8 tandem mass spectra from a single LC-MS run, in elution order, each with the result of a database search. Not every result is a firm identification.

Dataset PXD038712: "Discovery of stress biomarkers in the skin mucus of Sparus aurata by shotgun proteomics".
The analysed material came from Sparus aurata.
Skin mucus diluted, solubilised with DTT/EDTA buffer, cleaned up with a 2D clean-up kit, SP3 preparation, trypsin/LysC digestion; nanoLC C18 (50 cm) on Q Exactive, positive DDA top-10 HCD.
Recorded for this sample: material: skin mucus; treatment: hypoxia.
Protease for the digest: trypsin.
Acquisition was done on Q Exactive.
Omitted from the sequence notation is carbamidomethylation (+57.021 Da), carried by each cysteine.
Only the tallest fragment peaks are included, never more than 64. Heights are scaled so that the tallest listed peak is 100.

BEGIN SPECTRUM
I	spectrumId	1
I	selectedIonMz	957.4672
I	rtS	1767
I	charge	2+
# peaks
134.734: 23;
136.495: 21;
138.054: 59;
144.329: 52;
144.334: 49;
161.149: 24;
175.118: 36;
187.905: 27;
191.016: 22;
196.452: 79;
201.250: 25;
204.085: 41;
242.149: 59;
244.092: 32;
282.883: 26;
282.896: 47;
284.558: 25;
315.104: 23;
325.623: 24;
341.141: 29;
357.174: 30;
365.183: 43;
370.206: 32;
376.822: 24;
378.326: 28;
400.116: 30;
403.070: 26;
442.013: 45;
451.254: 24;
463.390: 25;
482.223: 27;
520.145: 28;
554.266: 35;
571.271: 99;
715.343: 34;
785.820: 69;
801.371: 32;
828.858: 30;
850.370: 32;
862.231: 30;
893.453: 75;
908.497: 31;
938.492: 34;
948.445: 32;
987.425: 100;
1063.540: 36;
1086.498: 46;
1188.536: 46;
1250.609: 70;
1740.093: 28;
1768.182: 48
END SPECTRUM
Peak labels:
y3 +SMK 365.18
y7 850.37
y8 +H 987.43
y9 +V 1086.50
b2 +LQ 242.15
b3 +Q 370.21
b9 1063.54
precursor-NH3²⁺ 948.45
internal QDL 357.17
Matches:
- LQQDLQTVHQENNSMK selected as M+1 (85%)
- none of these (15%)

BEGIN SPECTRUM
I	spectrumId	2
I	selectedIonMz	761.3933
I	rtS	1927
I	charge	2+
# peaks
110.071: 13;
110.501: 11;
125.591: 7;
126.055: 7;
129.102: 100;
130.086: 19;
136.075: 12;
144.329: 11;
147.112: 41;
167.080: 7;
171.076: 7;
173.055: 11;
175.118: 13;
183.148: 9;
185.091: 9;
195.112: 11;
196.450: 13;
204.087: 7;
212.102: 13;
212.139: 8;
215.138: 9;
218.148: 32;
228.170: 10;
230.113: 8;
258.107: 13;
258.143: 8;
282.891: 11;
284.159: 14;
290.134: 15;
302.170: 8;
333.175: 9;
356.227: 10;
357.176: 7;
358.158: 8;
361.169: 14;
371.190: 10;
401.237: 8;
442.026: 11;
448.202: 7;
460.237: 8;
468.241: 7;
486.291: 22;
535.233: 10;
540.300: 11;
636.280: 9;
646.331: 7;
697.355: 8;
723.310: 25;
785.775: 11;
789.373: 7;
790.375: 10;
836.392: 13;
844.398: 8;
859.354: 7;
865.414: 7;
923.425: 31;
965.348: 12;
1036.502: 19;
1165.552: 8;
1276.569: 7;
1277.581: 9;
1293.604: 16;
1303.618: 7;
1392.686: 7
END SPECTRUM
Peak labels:
y1 +K 147.11
y2 +A 218.15
y3 +D 333.18
y4 +D 448.20
y5 +S 535.23
y6 +T 636.28
y7 +S 723.31
y8 +I 836.39
y9 +S 923.43
y10 +L 1036.50
y11 +E 1165.55
y12 +Q 1293.60
y13 +V 1392.69
b2 +KV 228.17
b3 +Q 356.23
b12 1303.62
y1-H2O 129.10
y1-NH3 130.09
b4-NH3 468.24
internal IST-H2O 284.16
internal IST 302.17
internal VQE 357.18
internal QEL 371.19
internal LSIS 401.24
Matches:
- KVQELSISTSDDAK selected as M+1 (99%)

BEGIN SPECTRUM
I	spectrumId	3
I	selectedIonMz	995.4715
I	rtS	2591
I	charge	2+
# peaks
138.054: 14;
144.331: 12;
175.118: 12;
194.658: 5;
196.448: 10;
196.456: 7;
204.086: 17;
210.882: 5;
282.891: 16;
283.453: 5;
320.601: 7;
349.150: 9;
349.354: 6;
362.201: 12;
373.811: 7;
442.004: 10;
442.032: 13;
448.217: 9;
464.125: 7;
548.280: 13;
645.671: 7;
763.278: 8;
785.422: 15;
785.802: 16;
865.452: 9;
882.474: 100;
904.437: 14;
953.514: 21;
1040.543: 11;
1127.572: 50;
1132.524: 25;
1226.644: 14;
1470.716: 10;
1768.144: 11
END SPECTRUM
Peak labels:
y1 +R 175.12
y7 785.42
y8 +P 882.47
y9 +A 953.51
y10 +S 1040.54
y11 +S 1127.57
y12 +V 1226.64
y8-NH3 865.45
Matches:
- SMATEDQVSSAPPSAQQVR selected as M+1 (90%)

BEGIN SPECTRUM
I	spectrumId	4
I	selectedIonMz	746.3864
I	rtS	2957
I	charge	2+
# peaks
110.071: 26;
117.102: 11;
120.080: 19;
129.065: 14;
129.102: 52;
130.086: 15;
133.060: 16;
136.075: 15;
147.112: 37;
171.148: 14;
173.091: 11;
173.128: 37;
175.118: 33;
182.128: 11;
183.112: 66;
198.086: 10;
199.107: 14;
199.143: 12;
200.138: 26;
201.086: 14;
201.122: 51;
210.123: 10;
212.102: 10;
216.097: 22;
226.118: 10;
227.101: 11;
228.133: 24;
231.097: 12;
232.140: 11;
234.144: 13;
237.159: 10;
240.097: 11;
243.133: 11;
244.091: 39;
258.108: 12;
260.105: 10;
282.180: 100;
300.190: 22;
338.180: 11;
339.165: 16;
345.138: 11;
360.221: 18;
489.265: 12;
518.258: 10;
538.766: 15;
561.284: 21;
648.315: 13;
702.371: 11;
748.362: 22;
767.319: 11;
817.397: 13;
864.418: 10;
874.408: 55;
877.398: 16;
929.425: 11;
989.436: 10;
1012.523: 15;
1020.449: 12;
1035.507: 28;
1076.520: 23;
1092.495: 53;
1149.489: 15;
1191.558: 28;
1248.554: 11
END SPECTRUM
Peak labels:
y1 +K 147.11
y3 +NV 360.22
y4 +E 489.27
y6 +MQ 748.36
y7 +E 877.40
y9 +SQ 1092.50
y10 +V 1191.56
b2 +VT 201.12
b3 +V 300.19
y1-H2O 129.10
y1-NH3 130.09
b2-H2O 183.11
b3-H2O 282.18
a2 173.13
internal SQE 345.14
Matches:
- VTVVSQEMQENVK selected as M+1 (99%)

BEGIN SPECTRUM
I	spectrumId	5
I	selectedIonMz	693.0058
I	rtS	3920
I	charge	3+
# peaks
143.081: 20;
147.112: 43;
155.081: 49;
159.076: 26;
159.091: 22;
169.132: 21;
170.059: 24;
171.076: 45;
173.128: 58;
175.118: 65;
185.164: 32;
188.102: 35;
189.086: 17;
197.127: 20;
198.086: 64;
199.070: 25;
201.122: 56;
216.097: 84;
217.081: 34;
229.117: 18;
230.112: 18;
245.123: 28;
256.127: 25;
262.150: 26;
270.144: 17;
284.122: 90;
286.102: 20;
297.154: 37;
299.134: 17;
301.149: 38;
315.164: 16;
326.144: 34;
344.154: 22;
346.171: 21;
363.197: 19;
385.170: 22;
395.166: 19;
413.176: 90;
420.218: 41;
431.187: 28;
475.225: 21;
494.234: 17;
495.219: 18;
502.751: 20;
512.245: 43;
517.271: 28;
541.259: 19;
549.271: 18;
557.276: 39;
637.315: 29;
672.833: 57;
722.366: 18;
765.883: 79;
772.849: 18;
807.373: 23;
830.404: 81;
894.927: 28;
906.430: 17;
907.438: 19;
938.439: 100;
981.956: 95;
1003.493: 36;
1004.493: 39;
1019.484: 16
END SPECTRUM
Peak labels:
y1 +R 175.12
y5 517.27
y11²⁺ 637.32
y12²⁺ +A 672.83
y13²⁺ +V 722.37
y14²⁺ +S 765.88
y15²⁺ +E 830.40
y16²⁺ +E 894.93
y17²⁺ +S 938.44
y18²⁺ +S 981.96
b2 +LS 201.12
b3-H2O 270.14
a2 173.13
internal SAP 256.13
W immonium 159.09
Matches:
- LSSEESVAWRDEAVSSAPR selected as M+1 (99%)

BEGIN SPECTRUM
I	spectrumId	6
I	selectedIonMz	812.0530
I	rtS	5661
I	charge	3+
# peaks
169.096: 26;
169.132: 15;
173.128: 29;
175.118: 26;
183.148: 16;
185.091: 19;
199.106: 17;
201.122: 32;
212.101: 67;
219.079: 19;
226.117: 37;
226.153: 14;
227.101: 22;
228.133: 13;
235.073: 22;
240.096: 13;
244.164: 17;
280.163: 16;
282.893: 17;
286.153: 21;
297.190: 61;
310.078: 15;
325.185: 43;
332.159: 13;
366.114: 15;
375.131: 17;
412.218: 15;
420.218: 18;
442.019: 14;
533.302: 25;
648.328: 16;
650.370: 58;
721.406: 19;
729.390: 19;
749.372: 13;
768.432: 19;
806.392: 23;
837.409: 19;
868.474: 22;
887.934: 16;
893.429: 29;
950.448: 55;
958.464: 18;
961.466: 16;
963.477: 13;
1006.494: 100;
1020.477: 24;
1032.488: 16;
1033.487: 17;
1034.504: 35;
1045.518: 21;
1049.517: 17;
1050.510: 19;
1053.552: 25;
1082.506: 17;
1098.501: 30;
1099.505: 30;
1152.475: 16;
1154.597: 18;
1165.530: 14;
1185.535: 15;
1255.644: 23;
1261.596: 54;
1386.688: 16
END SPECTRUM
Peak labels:
y1 +R 175.12
y6 650.37
y7 +A 721.41
y8 +F 868.47
y10 +GQ 1053.55
y11 +T 1154.60
y12 +T 1255.64
y13 +M 1386.69
y17²⁺ 887.93
b3 +MDQ 375.13
a2 219.08
Matches:
- MDQQRGPAYMTTGQFAPHALGR selected as M+1 (55%)
- MDQQ[+0.9840]RGPAYMTTGQFAPHALGR (25%)
- MDQ[+0.9840]QRGPAYMTTGQFAPHALGR (5%)
The extra dalton could be deamidation or an isotope peak.

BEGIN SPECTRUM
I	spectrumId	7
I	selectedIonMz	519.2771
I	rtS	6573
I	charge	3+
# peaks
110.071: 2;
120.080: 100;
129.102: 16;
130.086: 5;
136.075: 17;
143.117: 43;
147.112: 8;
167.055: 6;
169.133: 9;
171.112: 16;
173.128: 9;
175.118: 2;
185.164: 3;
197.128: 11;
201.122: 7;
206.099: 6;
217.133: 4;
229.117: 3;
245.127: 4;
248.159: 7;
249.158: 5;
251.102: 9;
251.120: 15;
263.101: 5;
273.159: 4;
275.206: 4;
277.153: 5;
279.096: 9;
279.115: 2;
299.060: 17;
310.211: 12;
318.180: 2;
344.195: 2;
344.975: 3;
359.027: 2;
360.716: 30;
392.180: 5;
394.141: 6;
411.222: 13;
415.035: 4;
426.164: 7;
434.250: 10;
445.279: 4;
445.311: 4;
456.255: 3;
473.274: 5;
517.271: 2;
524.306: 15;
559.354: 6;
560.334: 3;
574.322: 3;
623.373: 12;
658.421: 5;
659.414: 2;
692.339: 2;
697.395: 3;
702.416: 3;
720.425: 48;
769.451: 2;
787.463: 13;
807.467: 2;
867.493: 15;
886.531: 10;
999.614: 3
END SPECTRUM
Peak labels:
y1 +K 147.11
y2 +K 275.21
y4 +GL 445.31
y5 +N 559.35
y6 +V 658.42
y7 +E 787.46
y8 +V 886.53
y9 +L 999.61
b2 +MF 279.12
b3 +D 394.14
y1-H2O 129.10
y1-NH3 130.09
y7-H2O 769.45
a2 251.12
internal DYL 392.18
internal FDY 426.16
F immonium 120.08
Y immonium 136.08
Matches:
- MFDYLVEVNGLKK (99%)
Cleavage: one end was not made by the enzyme

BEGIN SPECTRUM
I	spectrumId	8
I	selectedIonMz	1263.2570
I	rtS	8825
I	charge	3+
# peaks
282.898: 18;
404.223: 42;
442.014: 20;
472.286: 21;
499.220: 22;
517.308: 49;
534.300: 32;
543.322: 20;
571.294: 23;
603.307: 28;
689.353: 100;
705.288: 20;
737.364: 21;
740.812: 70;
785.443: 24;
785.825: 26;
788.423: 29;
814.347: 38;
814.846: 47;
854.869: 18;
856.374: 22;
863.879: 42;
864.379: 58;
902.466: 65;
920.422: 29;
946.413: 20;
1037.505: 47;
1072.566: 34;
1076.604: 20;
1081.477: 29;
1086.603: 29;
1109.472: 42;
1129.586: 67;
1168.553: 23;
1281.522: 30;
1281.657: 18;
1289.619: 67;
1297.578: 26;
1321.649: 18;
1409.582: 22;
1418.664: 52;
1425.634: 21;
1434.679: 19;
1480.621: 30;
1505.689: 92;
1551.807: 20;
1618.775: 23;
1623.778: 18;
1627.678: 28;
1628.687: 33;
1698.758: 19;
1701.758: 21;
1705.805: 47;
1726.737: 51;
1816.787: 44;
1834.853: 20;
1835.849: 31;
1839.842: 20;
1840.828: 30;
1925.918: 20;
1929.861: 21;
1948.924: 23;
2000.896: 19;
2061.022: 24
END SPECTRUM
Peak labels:
y3 +TQR 404.22
y4 +L 517.31
y6 +GD 689.35
y7 +V 788.42
y8 +N 902.47
y10 +GL 1072.57
y11 +G 1129.59
y12 +C 1289.62
y13 +E 1418.66
y14 +S 1505.69
y15 +L 1618.78
y16 +S 1705.81
y17 +E 1834.85
y19 +LL 2061.02
b5 571.29
b8 +QSC 946.41
b9 +Y 1109.47
b11 +GD 1281.52
b12 +Q 1409.58
b12²⁺ 705.29
b13 +A 1480.62
b13²⁺ 740.81
b14 +F 1627.68
b14²⁺ 814.35
b15 +V 1726.74
b15²⁺ 863.88
b16 +L 1839.84
b16²⁺ 920.42
b15-H2O²⁺ 854.87
a9 1081.48
a15 1698.76
b14²⁺+i 814.85
b15²⁺+i 864.38
b14+i 1628.69
y17+i 1835.85
Matches:
- RQTGQQSCYGDQAFVLLESLSECGGLNVGDLTQR selected as M+1 (90%)